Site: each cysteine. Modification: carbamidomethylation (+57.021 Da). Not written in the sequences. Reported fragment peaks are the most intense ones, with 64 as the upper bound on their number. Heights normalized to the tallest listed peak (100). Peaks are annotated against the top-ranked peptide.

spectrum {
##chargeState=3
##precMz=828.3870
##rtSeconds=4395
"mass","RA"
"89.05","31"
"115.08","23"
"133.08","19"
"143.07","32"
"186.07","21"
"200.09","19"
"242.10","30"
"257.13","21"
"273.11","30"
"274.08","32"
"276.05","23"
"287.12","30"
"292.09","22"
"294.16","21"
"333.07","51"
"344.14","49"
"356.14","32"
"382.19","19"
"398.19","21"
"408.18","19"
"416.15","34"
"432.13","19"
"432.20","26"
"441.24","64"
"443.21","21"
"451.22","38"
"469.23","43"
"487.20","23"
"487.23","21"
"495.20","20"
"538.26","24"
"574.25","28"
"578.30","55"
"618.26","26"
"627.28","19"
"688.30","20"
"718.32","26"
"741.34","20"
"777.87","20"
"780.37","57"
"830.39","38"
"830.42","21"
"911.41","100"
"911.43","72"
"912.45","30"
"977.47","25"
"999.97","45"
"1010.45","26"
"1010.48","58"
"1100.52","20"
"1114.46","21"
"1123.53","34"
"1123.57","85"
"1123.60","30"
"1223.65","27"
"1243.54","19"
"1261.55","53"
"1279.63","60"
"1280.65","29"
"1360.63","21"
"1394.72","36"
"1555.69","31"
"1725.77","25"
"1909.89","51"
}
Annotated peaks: 115.08 = a2; 143.07 = b2; 200.09 = b3; 287.12 = b4; 294.16 = y2; 356.14 = b5-18; 441.24 = y3; 469.23 = b6-18; 487.20 = b6; 574.25 = b7; 578.30 = y4; 618.26 = y16(3+); 688.30 = b15(2+); 741.34 = b9-18; 830.39 = b10; 1909.89 = y17
Best match: AAGSSLSGQAICDGVLVM(ox)ATHFFK (probable)
Calculated monoisotopic mass: 2482.1985 Da
Bond coverage: 11 of 23
Neutral mass: 2482.139 Da

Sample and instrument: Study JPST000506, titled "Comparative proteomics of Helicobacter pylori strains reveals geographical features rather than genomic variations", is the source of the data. The sample: organism: Helicobacter pylori. The proteins had been digested by trypsin. MS2 resolution: low (0.5 m/z tolerance).